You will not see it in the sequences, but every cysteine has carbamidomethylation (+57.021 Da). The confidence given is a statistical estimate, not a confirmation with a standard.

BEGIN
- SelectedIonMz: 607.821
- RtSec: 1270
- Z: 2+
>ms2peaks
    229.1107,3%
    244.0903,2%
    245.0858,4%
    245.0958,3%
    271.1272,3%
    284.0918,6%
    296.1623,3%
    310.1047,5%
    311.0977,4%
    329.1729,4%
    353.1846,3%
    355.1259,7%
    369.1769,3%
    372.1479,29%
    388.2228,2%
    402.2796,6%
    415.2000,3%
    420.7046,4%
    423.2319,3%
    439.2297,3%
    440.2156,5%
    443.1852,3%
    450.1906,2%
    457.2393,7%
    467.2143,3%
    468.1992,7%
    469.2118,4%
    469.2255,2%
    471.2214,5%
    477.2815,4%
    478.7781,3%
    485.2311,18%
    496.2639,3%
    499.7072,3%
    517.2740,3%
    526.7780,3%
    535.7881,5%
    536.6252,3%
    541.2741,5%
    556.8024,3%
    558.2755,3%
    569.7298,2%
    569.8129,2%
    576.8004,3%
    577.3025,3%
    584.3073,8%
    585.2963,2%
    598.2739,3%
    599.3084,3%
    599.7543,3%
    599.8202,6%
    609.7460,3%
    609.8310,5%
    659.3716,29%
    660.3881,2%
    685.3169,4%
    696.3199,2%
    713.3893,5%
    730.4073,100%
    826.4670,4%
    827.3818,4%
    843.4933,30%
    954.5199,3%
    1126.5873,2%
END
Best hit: AGDQIAEQAAIK
Match confidence: 90%
Not ruled out: n/a
Calculated monoisotopic mass: 1213.6303 Da
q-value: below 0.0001
Protein match: Isocitrate lyase (CCNA_01841, A0A0H3C983)
Residues: 160-171
Stretches of unproven order: A1-D3, Q8-K12
Ions assigned: y6 659.3716, y7 730.4073, y8 843.4933, b3 244.0903, b4 372.1479, b5 485.2311, b7 685.3169, y7-17 713.3893, y8-17 826.4670, y9-17 954.5199, y9-18^2+ 477.2815, y11-17 1126.5873, b4-17 355.1259, a5 457.2393, p-17^2+ 599.3084

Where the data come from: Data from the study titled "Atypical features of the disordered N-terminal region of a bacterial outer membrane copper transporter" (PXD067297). organism=Caulobacter vibrioides NA1000. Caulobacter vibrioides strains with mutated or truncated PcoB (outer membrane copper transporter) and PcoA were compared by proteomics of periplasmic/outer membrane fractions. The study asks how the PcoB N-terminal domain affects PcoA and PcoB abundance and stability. Conditions of this sample: strain: NA1000; medium: PYE. Enzyme used for proteolysis: trypsin. What were the spectra measured on? timsTOF Pro.